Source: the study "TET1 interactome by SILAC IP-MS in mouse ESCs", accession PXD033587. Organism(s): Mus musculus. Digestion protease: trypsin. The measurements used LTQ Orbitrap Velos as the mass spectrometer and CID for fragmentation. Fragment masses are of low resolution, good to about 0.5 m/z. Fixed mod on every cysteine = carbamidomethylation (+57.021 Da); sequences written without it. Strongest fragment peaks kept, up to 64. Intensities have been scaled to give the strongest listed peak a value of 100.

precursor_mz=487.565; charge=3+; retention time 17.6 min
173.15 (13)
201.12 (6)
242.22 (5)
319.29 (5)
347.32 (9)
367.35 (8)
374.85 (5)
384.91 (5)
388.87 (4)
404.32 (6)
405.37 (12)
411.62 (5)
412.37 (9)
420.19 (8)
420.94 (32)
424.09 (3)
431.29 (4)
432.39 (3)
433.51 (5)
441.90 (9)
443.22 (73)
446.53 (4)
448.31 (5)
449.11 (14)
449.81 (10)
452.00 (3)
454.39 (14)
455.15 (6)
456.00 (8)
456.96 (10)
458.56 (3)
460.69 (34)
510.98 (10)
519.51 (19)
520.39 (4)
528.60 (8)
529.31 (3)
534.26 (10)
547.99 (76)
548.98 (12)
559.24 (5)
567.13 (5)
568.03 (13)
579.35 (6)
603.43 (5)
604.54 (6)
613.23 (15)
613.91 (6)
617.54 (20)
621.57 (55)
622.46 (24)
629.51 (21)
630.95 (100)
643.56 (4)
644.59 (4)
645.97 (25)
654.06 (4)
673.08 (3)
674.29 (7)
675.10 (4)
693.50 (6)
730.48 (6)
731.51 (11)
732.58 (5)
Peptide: SIR(+10)PDNM(ox)SEYSK(+8), probability 99%
Modifications: a heavy SILAC label on R3, oxidation on M7 and a heavy SILAC label on K12
Formula: C47[13C]12H95N11[15N]6O23S
Monoisotopic mass: 1459.6732 Da
Matched intensity: 45%
Bonds covered: 8 of 11
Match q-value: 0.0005
Order taken from the database: S1-I2, P4-D5, S11-K12
Explained peaks:
| m/z | ion |
|---|---|
| 630.95 | y_10²⁺ |
| 547.99 | y_9²⁺ |
| 621.57 | y_5 |
| 420.94 | b_7²⁺ |
| 622.46 | y_5+i |
| 173.15 | a_2 |
| 405.37 | y_3 |
| 534.26 | y_4 |
| 347.32 | b_6²⁺ |
| 441.90 | y_7²⁺ |
| 367.35 | b_3 |
| 693.50 | b_6 |
| 579.35 | b_5 |
| 201.12 | b_2 |
| 384.91 | y_6²⁺ |
| 242.22 | y_2 |
| 603.43 | y_5-H2O |